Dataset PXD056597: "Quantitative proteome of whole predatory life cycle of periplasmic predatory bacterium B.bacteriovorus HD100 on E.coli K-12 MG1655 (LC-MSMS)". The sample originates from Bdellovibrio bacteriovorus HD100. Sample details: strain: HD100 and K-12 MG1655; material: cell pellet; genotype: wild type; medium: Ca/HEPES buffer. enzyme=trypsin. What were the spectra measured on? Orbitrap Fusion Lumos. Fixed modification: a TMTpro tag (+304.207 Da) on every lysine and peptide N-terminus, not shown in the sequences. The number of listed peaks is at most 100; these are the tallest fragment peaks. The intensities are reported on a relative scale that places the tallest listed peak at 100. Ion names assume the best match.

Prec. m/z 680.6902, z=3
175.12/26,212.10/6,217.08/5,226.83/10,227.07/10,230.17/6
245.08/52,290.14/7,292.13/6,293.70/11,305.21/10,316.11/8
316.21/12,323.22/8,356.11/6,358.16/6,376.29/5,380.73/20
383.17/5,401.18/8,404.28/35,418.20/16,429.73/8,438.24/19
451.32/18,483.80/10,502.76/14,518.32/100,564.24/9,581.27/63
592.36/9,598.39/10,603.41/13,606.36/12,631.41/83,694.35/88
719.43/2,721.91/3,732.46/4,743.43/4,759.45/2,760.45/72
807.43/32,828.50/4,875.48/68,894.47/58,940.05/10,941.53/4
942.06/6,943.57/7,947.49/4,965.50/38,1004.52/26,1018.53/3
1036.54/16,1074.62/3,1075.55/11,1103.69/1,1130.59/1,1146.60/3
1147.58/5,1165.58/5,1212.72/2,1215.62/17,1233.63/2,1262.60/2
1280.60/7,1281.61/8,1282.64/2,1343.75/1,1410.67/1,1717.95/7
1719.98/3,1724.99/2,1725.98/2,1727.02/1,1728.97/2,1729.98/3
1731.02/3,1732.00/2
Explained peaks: y1 175.12, internal-ED-CO 217.08, internal-ED-H2O 227.07, internal-ED 245.08, y2 290.14, internal-YQ 292.13, tag ion 305.21, internal-DEA 316.11, internal-LED 358.16, a1 376.29, y3-NH3 401.18, b1 404.28, y3 418.20, b2 518.32, y4-NH3 564.24, y4 581.27, a3 603.41, b3 631.41, y5 694.35, a4 732.46, b4-NH3 743.43, b4 760.45, y6 807.43, b5 875.48, y7 894.47, y8-H2O 947.49, y8 965.50, b6 1004.52, y9-H2O 1018.53, y9 1036.54, b7 1075.55, b8 1146.60, y10 1165.58, b9-H2O 1215.62, b9 1233.63, y11-H2O 1262.60, y11 1280.60, y11 isotope 1281.61
Best candidate: VNLEDEAASIIYQDR
How sure: 0.99
Molecular formula: C82[13C]7H143N21[15N]2O31
Calculated mass: 2039.0496 Da
Mass error: -0.4 ppm
Share of listed intensity explained: 78%
Backbone bonds with an ion: 14 of 14
Protein match: Tail-specific protease (prc, Q6MP94)
Residues: 330-344